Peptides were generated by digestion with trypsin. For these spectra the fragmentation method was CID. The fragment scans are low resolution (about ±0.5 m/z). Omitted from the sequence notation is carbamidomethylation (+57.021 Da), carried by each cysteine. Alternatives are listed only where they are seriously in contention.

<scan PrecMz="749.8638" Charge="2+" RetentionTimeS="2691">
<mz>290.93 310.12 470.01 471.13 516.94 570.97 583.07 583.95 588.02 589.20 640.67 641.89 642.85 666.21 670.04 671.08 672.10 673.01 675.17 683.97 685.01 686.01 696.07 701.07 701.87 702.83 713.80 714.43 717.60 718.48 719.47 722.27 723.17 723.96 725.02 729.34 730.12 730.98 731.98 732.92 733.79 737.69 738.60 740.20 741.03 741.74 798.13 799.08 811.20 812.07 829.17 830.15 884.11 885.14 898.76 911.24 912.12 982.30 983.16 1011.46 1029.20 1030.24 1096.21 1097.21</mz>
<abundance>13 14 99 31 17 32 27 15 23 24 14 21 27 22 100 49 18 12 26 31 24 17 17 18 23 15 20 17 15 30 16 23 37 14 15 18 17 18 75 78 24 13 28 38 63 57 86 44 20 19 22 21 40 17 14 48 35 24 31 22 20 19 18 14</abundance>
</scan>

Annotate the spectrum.
310.12 = y2+ | 470.01 = y3+ | 471.13 = y3+ isotope | 516.94 = b5+ | 583.07 = y4+ | 588.02 = b6+ | 670.04 = y5+ | 671.08 = y5+ isotope | 701.07 = b7+ | 741.03 = p-H2O++ | 798.13 = y6+ | 799.08 = y6+ isotope | 811.20 = b8-H2O+ | 829.17 = b8+ | 911.24 = y7+ | 912.12 = y7+ isotope | 982.30 = y8+ | 1029.20 = b10+ | 1096.21 = y9+ | 1097.21 = y9+ isotope

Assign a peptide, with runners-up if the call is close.
1) LSDSNALQSICYK - 0.99

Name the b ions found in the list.
b5, b6, b7, b8 and b10.